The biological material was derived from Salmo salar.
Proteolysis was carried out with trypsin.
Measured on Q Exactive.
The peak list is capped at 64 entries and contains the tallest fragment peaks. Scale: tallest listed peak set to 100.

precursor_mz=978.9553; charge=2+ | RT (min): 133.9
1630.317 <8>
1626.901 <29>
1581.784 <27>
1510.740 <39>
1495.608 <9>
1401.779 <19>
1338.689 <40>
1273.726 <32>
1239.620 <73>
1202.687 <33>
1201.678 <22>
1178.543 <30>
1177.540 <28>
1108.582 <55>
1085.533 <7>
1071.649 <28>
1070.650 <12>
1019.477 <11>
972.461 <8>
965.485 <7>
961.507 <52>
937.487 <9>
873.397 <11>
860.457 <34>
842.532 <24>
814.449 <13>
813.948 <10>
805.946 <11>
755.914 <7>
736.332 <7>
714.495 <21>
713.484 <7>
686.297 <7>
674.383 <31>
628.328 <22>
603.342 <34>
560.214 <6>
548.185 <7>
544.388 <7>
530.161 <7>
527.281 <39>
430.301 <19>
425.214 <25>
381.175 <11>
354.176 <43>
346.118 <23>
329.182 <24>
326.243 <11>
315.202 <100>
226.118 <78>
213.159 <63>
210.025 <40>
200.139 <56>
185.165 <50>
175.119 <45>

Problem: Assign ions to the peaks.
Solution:
y1 +R	175.119
y5	603.342
y6 +A	674.383
y7 +W	860.457
y8 +T	961.507
y9 +F	1108.582
y10 +M	1239.620
y11 +V	1338.689
y13 +GD	1510.740
y14 +A	1581.784
internal-GC[Carbamidomethyl]AG	346.118

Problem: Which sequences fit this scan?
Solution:
1) ASGC[Carbamidomethyl]AGDVMFTWASLLDR, 0.99
Looks chimeric with: NITPQQAMEVEGLLLGLK, charge 2, m/z 977.54; its peaks: b3 329.182, y4 430.301, y8 842.532, y10 1070.650